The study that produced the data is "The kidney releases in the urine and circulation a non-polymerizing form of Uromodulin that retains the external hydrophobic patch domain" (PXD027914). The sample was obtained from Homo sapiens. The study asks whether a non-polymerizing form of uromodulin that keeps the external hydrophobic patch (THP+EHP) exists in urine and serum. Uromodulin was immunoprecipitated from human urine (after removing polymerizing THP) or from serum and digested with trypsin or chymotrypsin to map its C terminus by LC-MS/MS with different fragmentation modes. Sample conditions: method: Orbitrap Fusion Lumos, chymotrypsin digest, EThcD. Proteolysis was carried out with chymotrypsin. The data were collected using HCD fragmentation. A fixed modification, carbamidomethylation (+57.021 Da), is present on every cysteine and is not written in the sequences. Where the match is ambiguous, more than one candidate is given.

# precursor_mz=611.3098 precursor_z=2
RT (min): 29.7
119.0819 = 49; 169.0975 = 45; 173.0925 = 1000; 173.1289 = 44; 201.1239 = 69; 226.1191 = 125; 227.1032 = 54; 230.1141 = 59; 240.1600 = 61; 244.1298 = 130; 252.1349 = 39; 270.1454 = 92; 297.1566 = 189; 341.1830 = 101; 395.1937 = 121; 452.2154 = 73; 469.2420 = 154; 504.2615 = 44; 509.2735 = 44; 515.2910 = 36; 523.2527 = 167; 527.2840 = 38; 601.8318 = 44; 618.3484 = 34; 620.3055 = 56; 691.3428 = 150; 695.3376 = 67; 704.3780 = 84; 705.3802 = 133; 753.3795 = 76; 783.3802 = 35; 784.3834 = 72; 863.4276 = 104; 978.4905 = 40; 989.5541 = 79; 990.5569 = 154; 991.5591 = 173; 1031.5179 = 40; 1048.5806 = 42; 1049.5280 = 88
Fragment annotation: 169.10: int. AP | 173.09: y2 | 173.13: a2 | 201.12: b2 | 226.12: y3-H2O | 227.10: int. PE | 244.13: y3 | 270.15: b3-H2O | 297.16: int. PQA | 341.18: b4-H2O | 395.19: int. PAPE | 452.22: y5-NH3 | 469.24: y5 | 509.27: b6-H2O | 523.25: int. PEPQA | 527.28: b6 | 620.31: int. PAPEPQ | 695.34: y7 | 753.38: b8 | 863.43: y9 | 978.49: b10 | 1031.52: b11-H2O | 1049.53: b11
Candidate: VTSAPAPEPQAPG - firm
Calculated monoisotopic mass: 1220.6037 Da; Precursor mass error: +1.1 ppm; Bond coverage: 6 of 12; Neutral mass: 1220.605 Da; Peptide ends: one end was not made by the enzyme; Residues whose order the peaks leave open: V1-T2, S3-A4, P5-A6, P7-E8, P9-Q10, P12-G13